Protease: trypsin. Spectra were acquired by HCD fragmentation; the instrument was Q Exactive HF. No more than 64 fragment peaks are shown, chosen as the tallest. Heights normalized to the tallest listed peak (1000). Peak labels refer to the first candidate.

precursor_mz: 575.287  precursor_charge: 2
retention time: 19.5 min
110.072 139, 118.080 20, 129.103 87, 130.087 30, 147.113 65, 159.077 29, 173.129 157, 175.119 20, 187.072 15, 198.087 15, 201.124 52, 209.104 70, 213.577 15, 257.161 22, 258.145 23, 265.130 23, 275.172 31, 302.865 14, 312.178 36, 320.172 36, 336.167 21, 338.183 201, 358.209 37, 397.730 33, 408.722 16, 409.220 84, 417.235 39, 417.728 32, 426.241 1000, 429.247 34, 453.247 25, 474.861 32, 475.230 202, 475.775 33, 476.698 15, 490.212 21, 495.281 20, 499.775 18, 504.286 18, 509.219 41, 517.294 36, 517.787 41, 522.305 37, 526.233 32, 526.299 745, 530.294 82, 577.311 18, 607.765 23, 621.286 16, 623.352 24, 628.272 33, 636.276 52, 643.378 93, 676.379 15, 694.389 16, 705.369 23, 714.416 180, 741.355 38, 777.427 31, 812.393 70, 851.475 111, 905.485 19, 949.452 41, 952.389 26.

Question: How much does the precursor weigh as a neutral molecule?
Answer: 1148.559 Da, from (m/z − 1.00728) × 2.

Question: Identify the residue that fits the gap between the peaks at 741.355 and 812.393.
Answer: Observed 71.038, residue mass 71.037, matched to alanine (A).

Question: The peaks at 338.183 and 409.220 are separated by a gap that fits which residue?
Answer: The step is 71.037; alanine (A) has residue mass 71.037 and matches it.

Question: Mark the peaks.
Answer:
y1	147.113
y2	275.172
y5	628.272
y6	741.355
y7	812.393
y8	949.452
y8++	475.230
b2	201.124
b3	338.183
b4	409.220
b5	522.305
b6	623.352
b6++	312.178
b7	694.389
y1-H2O	129.103
y1-NH3	130.087
y2-H2O	257.161
y2-NH3	258.145
y3-H3PO4	358.209
y4-H3PO4	429.247
y5-H3PO4	530.294
y6-H3PO4	643.378
y7-H3PO4	714.416
y8-H3PO4	851.475
y8-H3PO4++	426.241
y9-H3PO4++	475.775
b3-H2O	320.172
b7-H2O	676.379
b8-H3PO4	777.427
b9-H3PO4	905.485
b9-H3PO4++	453.247
a2	173.129
prec-H3PO4++	526.299
int(HA)	209.104
immonium H	110.072

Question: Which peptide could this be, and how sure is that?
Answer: TVHAITAT(+79.97)QK
Confidence: 99%
Competing matches: nothing close